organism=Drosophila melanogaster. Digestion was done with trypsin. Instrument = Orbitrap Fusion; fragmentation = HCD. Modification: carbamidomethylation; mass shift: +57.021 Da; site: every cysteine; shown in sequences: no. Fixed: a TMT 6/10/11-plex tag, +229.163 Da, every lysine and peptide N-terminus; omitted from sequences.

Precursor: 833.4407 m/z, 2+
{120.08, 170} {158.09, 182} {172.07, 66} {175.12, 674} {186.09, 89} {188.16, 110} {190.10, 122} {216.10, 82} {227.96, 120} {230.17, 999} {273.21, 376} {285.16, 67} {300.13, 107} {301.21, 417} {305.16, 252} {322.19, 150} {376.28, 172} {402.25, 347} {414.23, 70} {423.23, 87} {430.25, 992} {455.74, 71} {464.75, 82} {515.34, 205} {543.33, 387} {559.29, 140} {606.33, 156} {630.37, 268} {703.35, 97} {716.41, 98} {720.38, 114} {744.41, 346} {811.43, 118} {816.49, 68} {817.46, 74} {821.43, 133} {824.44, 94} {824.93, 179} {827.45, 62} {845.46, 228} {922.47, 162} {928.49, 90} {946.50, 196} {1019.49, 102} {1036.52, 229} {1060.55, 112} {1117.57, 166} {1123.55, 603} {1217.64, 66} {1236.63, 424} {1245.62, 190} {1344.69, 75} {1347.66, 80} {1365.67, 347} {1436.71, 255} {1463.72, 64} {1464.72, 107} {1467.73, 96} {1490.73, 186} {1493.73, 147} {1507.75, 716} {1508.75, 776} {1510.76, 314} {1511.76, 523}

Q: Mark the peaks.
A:
imm. F 120.08
y1-NH3 158.09
int NG 172.07
y1 175.12
int GQ 186.09
int NT 216.10
cleaved tag 230.17
a1 273.21
int GQV 285.16
int NGQ 300.13
b1 301.21
y2-NH3 305.16
y2 322.19
a2 402.25
b2 430.25
a3 515.34
b3 543.33
y5 606.33
b4 630.37
y6-NH3 703.35
a5 716.41
y6 720.38
b5 744.41
a6 817.46
y7 821.43
p-H2O²⁺ 824.44
p-NH3²⁺ 824.93
b6-H2O 827.45
b6 845.46
y8 922.47
b7-H2O 928.49
b7 946.50
y9-NH3 1019.49
y9 1036.52
b8 1060.55
b9 1117.57
y10 1123.55
a10 1217.64
y11 1236.63
b10 1245.62
b11 1344.69
y12-H2O 1347.66
y12 1365.67

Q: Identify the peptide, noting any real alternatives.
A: AEISNTTNGQVFR (99%)

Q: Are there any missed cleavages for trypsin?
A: There are none.

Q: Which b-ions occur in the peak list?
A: b1, b2, b3, b4, b5, b6, b7, b8, b9, b10 and b11.

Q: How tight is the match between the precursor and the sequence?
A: Taking 833.4415 as the calculated m/z, the error equals -1.0 ppm.